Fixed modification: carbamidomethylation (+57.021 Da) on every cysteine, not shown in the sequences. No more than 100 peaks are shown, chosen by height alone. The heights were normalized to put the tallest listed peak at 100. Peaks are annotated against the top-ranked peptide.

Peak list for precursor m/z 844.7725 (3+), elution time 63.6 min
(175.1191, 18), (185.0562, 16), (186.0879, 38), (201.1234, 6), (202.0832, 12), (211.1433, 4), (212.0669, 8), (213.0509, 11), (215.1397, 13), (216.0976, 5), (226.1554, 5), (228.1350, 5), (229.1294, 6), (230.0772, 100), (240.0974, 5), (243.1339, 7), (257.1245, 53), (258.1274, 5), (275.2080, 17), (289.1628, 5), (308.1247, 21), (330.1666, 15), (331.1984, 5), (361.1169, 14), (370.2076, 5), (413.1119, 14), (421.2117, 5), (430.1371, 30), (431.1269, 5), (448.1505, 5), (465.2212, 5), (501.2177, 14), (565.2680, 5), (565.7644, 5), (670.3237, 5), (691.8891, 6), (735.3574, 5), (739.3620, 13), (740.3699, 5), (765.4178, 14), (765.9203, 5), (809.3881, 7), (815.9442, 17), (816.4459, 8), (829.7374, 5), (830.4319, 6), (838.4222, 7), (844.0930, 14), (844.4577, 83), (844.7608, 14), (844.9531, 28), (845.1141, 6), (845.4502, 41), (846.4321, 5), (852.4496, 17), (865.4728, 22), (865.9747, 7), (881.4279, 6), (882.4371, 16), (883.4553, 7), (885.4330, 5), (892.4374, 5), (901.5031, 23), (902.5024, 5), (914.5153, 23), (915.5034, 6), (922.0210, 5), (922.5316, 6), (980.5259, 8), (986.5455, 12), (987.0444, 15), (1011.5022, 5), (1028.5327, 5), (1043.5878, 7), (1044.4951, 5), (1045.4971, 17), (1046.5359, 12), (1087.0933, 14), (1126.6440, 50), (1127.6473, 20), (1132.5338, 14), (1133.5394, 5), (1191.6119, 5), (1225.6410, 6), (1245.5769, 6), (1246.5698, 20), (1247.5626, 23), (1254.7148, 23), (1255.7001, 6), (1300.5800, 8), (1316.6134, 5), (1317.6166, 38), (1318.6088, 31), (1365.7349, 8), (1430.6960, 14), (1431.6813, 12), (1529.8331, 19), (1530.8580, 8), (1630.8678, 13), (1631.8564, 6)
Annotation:
mz,ion
201.1234,int SI
202.0832,a2
212.0669,b2-H2O
213.0509,b2-NH3
215.1397,int IE-CO
226.1554,int PK
230.0772,b2
243.1339,int IE
275.2080,y2
330.1666,int SIE
361.1169,b3
430.1371,b4-H2O
431.1269,b4-NH3
448.1505,b4
691.8891,y13(2+)
765.4178,y14(2+)
765.9203,y14(2+) isotope
815.9442,y15(2+)
816.4459,y15(2+) isotope
865.4728,y16(2+)
865.9747,y16(2+) isotope
901.5031,y8
902.5024,y8 isotope
922.0210,y17(2+)
986.5455,y18(2+)
987.0444,y18(2+) isotope
1126.6440,y10
1127.6473,y10 isotope
1132.5338,b10-H2O
1133.5394,b10-H2O isotope
1254.7148,y12
1317.6166,b12-H2O
1318.6088,b12-H2O isotope
1365.7349,y13-NH3
1529.8331,y14
1630.8678,y15
Plausible peptides:
1. DNMSIEIVTFQGAPKPSEEAIKK (confidence 0.99)
PTMs: none; Precursor mass error: +0.6 ppm; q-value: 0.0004; Organism: Dreissena polymorpha; Order not fixed by the main ion series: D1-N2, G12-A13, P14-K15, P16-I21
Likely co-fragmented peptide: NAAIANSYFTCAINR [z=2] - y1 175.1191, b2 186.0879, b3 257.1245, y2 289.1628, b4 370.2076, y7 881.4279, y8 1044.4951, y10 1245.5769, y11 1316.6134

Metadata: The sample was prepared from Dreissena polymorpha. Digestion enzyme: trypsin. The instrument in this experiment was Q Exactive HF.